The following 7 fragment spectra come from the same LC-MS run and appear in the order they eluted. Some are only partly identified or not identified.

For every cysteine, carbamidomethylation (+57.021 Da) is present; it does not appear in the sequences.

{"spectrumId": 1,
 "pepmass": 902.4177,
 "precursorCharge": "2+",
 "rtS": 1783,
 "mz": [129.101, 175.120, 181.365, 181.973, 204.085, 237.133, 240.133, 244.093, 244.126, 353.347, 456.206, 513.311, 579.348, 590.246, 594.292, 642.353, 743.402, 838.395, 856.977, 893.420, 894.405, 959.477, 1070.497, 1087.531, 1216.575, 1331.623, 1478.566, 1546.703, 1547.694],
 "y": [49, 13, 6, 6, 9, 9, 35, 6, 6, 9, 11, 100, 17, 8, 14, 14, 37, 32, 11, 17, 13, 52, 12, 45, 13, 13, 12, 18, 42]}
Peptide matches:
#1 EKSENEQTDTEPQLR	very high
Molecular formula: C72H118N22O32
Error: -4.1 ppm
Source protein: Uncharacterized protein (MEDL_8996, A0A8S3QHA3)
Residues the ladder does not order: E1-K2, S3-N5, T8-D9, P12-L14
Fragment annotation:
m/z 513.311: y4+
m/z 959.477: y8+
m/z 1087.531: y9+
m/z 743.402: y6+
m/z 240.133: b2-H2O+
m/z 1546.703: y13+
m/z 893.420: precursor-H2O++
m/z 642.353: y5+
m/z 175.120: y1+
m/z 1216.575: y10+
m/z 1070.497: y9-NH3+
m/z 456.206: b4-H2O+
m/z 244.093: internal-EN

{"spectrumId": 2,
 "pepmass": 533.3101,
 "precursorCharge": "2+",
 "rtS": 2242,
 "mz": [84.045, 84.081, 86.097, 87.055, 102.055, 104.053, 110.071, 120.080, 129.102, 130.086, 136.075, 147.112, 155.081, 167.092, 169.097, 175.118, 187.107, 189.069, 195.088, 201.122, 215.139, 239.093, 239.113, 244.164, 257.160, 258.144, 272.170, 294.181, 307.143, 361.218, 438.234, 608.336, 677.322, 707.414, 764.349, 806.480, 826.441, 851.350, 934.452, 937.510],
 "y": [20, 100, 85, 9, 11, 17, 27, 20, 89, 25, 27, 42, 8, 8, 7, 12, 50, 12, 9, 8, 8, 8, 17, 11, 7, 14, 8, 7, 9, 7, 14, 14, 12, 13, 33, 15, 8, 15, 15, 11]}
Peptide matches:
#1 KMVVGIYQK	very high
Molecular formula: C49H84N12O12S
Error: +0.4 ppm
Source protein: DUOX (MEDL_49122, A0A8S3TSJ0)
Residues the ladder does not order: G5-I6, Y7-Q8
Fragment annotation:
m/z 84.081: imm(K-NH3)
m/z 129.102: y1-H2O+
m/z 86.097: imm(L/I)
m/z 147.112: y1+
m/z 136.075: imm(Y)
m/z 130.086: y1-NH3+
m/z 84.045: imm(Q-NH3)
m/z 104.053: imm(M)
m/z 806.480: y7+
m/z 438.234: y3+
m/z 608.336: y5+
m/z 258.144: y2-NH3+
m/z 707.414: y6+
m/z 937.510: y8+
m/z 257.160: y2-H2O+

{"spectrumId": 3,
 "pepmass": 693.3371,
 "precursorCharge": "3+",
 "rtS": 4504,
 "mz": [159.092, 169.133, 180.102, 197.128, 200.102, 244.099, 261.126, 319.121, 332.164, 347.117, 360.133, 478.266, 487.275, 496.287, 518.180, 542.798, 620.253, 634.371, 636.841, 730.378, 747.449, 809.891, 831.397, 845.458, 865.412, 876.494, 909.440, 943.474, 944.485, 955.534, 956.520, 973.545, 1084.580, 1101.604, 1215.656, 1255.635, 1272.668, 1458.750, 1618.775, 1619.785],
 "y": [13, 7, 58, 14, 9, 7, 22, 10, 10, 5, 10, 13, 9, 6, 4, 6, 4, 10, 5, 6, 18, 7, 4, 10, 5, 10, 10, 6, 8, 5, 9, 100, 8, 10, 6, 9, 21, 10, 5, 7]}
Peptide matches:
#1 LM[+15.9949]AQCWGNQPELRPSFK	very high
Molecular formula: C91H140N26O26S2
Error: +1.0 ppm
Source protein: Guanylate cyclase (MEDL_20073, A0A8S3RGD5)
Residues the ladder does not order: L1-M2, P14-K17
Fragment annotation:
m/z 973.545: y8+
m/z 261.126: b2+
m/z 1272.668: y11+
m/z 747.449: y6+
m/z 197.128: b2-CH4SO+
m/z 478.266: y4+
m/z 159.092: imm(W)
m/z 332.164: b3+
m/z 360.133: internal-AQC
m/z 1101.604: y9+
m/z 909.440: y15++
m/z 634.371: y5+
m/z 1458.750: y12+
m/z 876.494: y7+
m/z 319.121: internal-CW-CO
m/z 487.275: y8++
m/z 200.102: internal-AQ
m/z 1255.635: y11-NH3+
m/z 956.520: y8-NH3+
m/z 1084.580: y9-NH3+
m/z 809.891: y13++
m/z 1619.785: y13+ isotope
m/z 1215.656: y10+
m/z 542.798: y9-NH3++
m/z 496.287: internal-PELR
m/z 636.841: y11++
m/z 1618.775: y13+
m/z 955.534: y8-H2O+
m/z 865.412: y14-NH3++
m/z 347.117: internal-CW
m/z 620.253: b5+
m/z 518.180: internal-CWGN

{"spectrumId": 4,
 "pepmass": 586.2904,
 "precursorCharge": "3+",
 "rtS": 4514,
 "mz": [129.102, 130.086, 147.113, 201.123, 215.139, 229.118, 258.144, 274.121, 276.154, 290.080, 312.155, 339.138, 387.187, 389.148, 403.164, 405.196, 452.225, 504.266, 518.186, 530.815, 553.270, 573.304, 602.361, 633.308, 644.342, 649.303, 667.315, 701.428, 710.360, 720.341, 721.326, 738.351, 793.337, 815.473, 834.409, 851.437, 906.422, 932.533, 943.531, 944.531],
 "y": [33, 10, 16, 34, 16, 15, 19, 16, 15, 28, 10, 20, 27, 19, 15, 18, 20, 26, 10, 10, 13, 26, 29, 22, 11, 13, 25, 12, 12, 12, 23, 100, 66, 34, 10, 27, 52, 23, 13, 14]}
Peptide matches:
#1 NSHLTNALLCEVEEK	very high
Molecular formula: C73H121N21O27S
Error: +1.8 ppm
Source protein: Eukaryotic translation initiation factor 3 subunit H (MEDL_46888, A0A8S3TZM4)
Residues the ladder does not order: N1-H3
Fragment annotation:
m/z 738.351: b7+
m/z 793.337: y6+
m/z 906.422: y7+
m/z 129.102: y1-H2O+
m/z 290.080: internal-CE
m/z 387.187: y3-H2O+
m/z 851.437: b8+
m/z 504.266: y4+
m/z 667.315: b6+
m/z 721.326: b7-NH3+
m/z 633.308: y5+
m/z 339.138: b3+
m/z 452.225: b4+
m/z 389.148: internal-CEV
m/z 258.144: y2-H2O+
m/z 405.196: y3+
m/z 274.121: internal-LC
m/z 215.139: internal-LT
m/z 147.113: y1+
m/z 403.164: internal-LCE
m/z 276.154: y2+
m/z 553.270: b5+
m/z 649.303: b6-H2O+
m/z 710.360: a7+
m/z 720.341: b7-H2O+
m/z 834.409: b8-NH3+
m/z 130.086: y1-NH3+
Likely co-fragmented peptide: DLQNVNVTLR (2+), giving b2+ 229.118, y5+ 602.361, y6+ 701.428, y7+ 815.473, y8+ 943.531

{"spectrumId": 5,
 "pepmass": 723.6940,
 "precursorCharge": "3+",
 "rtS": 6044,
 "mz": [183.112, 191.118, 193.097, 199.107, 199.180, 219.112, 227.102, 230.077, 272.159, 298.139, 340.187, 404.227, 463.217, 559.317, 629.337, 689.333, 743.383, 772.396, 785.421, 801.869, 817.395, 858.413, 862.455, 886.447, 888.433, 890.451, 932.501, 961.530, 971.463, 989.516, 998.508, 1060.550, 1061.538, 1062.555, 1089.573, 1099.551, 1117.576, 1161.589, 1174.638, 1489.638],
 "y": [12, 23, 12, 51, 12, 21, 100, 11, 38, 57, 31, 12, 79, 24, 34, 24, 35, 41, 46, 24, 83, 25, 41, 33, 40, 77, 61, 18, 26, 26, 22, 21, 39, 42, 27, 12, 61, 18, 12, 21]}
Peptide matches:
#1 LFRPDNFVAGYAGAGNNWAK with an M+1 precursor	high
Molecular formula: C100H142N28O27
Residues the ladder does not order: L1-D5, G13-A14, G15-N17, W18-K20
Fragment annotation:
m/z 817.395: y8+
m/z 890.451: b7+
m/z 1117.576: b10+
m/z 862.455: a7+
m/z 888.433: y9+
m/z 743.383: b6+
m/z 629.337: b5+
m/z 1089.573: a10+
m/z 989.516: b8+
m/z 689.333: y6+
m/z 1060.550: b9+
m/z 404.227: y3+
m/z 1099.551: b10-H2O+

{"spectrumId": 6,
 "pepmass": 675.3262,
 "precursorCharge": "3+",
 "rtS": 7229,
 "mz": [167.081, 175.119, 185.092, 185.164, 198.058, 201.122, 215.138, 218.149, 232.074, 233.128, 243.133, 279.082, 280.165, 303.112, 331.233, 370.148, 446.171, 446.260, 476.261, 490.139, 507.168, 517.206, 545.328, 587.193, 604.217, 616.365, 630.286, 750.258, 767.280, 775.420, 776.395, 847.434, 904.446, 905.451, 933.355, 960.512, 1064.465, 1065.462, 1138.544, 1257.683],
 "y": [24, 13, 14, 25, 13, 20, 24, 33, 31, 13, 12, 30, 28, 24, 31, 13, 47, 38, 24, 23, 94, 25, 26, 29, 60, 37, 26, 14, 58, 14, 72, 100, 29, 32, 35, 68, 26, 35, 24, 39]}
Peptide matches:
#1 M[+15.9949]MNNPYPSILACAVDIAK	moderate
#2 MM[+15.9949]NNPYPSILACAVDIAK	very low
The peaks do not settle the modification site.
Source protein: Protein HID1,Mitochondrial dicarboxylate carrier,Mitochondrial dicarboxylate transporter (MEDL_43904, A0A8S3TBQ1)
Fragment annotation for the first candidate:
m/z 847.434: y8+
m/z 507.168: b4+
m/z 776.395: y7+
m/z 960.512: y9+
m/z 604.217: b5+
m/z 767.280: b6+
m/z 446.171: internal-CAVD
m/z 1257.683: y12+
m/z 446.260: y4+
m/z 616.365: y6+
m/z 933.355: b8-H2O+
m/z 218.149: y2+
m/z 232.074: internal-AC
m/z 331.233: y3+
m/z 279.082: b2+
m/z 587.193: b5-NH3+
m/z 1064.465: b9+
m/z 545.328: y5+
m/z 167.081: internal-PS-H2O
m/z 303.112: internal-ACA
m/z 490.139: b4-NH3+
m/z 201.122: y2-NH3+
m/z 185.092: internal-PS
m/z 750.258: b6-NH3+

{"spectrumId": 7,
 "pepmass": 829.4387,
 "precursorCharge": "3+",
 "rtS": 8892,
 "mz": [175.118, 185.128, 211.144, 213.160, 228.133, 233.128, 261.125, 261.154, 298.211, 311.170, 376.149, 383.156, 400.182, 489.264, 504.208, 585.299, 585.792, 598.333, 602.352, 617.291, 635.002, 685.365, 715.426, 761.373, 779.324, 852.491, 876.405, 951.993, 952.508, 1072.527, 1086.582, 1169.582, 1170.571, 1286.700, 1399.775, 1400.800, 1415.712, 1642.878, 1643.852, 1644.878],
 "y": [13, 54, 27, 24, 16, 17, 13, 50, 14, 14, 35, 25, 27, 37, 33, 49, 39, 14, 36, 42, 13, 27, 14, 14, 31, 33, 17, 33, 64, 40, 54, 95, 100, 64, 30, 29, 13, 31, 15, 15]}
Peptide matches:
#1 ALLNGDPYDQLSIAYHLILDNK	very high
Molecular formula: C113H176N28O35
Error: +3.6 ppm
Source protein: non-specific serine/threonine protein kinase (MEDL_55897, A0A8S3UD62)
Residues the ladder does not order: A1-L2, N4-D6, P7-Y8, D9-Q10, S12-I13, A14-Y15, L19-D20
Fragment annotation:
m/z 1170.571: b21++
m/z 1286.700: y11+
m/z 185.128: b2+
m/z 1086.582: y9+
m/z 261.154: y2+
m/z 617.291: internal-PYDQL
m/z 489.264: y4+
m/z 602.352: y5+
m/z 376.149: internal-DPY
m/z 852.491: y7+
m/z 504.208: internal-PYDQ
m/z 951.993: y16++
m/z 1642.878: y14+
m/z 1399.775: y12+
m/z 400.182: internal-LNGD
m/z 715.426: y6+
m/z 298.211: b3+

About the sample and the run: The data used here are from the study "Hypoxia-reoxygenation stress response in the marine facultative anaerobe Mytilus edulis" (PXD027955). The sample is from Mytilus edulis. Conditions of this sample: material: digestive gland mitochondria; extract: phosphoprotein enrichment; treatment: hypoxia-reoxygenation (10 min anoxia, 15 min reoxygenation). The sample was digested using trypsin. Acquired on Q Exactive.